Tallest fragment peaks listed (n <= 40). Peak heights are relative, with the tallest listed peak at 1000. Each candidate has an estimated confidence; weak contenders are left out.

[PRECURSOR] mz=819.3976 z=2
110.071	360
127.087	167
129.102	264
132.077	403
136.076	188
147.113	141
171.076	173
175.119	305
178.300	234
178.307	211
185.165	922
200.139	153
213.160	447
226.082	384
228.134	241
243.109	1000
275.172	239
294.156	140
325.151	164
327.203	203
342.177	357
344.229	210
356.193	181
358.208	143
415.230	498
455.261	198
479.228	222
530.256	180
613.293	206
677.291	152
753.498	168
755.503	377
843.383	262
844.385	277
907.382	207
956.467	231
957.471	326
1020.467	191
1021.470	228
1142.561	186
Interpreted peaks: y(1)-H2O = 129.102, y(1) = 147.113, a(2) = 185.165, y(2)-H2O = 200.139, b(2) = 213.160, y(3) = 275.172, b(3) = 327.203, int NQV = 342.177, int INQ = 356.193, y(4)-CH4SO = 358.208, y(5)-CH4SO = 415.230, b(4) = 455.261, y(5) = 479.228, y(6)-CH4SO = 530.256, y(7)-CH4SO = 677.291, y(9)-CH4SO = 907.382, y(10)-CH4SO = 1020.467, y(10)-CH4SO+i = 1021.470
Peptide call: VINQVLTEM[Oxidation]DGM[Oxidation]GAK [90%]
Monoisotopic mass: 1636.7800 Da
Precursor error: +0.4 ppm
Share of listed intensity explained: 44%
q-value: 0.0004
From protein: vesicle-fusing ATPase (O3P69_012984, A0AAW0TRK6)
Protein positions: 635-649
Taxon: Scylla paramamosain

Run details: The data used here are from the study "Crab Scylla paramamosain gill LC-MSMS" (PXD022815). The specimen is from Scylla paramamosain. The protein sample was treated with trypsin for digestion. For these measurements the instrument was Orbitrap Fusion Lumos and fragmentation was done by HCD.